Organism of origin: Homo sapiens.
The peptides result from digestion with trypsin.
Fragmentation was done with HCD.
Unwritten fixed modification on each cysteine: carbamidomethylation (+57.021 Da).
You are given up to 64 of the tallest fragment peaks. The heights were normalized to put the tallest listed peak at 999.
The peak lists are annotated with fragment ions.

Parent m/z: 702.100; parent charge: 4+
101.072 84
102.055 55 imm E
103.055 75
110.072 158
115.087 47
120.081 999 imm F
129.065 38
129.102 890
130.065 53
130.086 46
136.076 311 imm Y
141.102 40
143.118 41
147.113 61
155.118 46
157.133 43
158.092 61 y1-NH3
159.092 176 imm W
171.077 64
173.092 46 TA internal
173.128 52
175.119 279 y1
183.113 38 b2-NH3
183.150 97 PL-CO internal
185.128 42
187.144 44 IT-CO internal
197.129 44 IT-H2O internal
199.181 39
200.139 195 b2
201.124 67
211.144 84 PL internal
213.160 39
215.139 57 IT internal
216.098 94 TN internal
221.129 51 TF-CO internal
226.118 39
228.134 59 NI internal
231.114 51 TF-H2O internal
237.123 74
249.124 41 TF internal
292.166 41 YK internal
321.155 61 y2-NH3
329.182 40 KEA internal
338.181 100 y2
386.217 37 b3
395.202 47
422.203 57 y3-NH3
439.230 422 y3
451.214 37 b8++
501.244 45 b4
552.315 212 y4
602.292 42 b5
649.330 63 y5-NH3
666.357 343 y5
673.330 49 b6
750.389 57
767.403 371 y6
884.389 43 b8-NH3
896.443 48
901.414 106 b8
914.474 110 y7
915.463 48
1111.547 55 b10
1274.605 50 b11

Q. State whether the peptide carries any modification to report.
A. Nope.

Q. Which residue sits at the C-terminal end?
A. That is arginine (R).

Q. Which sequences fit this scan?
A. AKWDTANNPLYKEATSTFTNITYR
Confidence: 98%
Lower-ranked matches: n/a

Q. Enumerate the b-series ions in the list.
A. b2, b3, b4, b5, b6, b8, b10 and b11.